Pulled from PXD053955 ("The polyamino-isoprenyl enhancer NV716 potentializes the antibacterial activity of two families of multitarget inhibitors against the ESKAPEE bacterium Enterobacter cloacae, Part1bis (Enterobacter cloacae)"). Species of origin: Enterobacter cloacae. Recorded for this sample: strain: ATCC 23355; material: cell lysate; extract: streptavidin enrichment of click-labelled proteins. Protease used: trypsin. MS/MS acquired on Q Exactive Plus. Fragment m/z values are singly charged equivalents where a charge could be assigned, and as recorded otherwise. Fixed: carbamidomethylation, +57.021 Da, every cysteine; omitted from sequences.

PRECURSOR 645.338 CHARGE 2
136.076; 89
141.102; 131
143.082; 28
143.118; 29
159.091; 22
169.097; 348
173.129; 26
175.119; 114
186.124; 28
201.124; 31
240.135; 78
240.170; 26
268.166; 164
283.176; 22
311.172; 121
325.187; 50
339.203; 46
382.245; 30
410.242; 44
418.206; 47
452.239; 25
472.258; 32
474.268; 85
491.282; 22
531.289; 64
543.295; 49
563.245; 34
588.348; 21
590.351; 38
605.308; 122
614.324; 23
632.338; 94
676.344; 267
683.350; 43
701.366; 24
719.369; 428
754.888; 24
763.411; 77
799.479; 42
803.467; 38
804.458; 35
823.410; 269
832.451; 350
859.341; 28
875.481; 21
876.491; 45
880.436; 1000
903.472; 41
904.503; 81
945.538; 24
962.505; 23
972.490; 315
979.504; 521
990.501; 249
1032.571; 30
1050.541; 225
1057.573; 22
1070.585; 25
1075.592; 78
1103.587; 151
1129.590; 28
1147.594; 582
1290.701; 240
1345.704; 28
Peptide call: AAPAVGFAMGLER
Confidence: high, 99%
Elemental formula: C57H92N16O16S
Calculated monoisotopic mass: 1288.6598 Da
Backbone bonds with an ion: 9 of 12
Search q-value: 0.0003
Protein match: Histidine--tRNA ligase (hisS, A0AB37VKT9)
Position in protein: 299-311
Organism: Enterobacter cloacae
Measured neutral mass: 1288.661 Da
Fragment matches:
  141.10 int AP-CO
  143.08 b2
  169.10 int AP
  175.12 y1
  240.14 b3
  268.17 int PAV
  283.18 a4
  311.17 b4
  325.19 int PAVG
  339.20 int APAV
  382.25 a5
  410.24 b5
  472.26 int PAVGF
  474.27 y4
  543.30 int PAVGFA
  605.31 y5
  614.32 b7
  676.34 y6
  823.41 y7
  880.44 y8
  979.50 y9
  1050.54 y10
  1129.59 y11-H2O
  1147.59 y11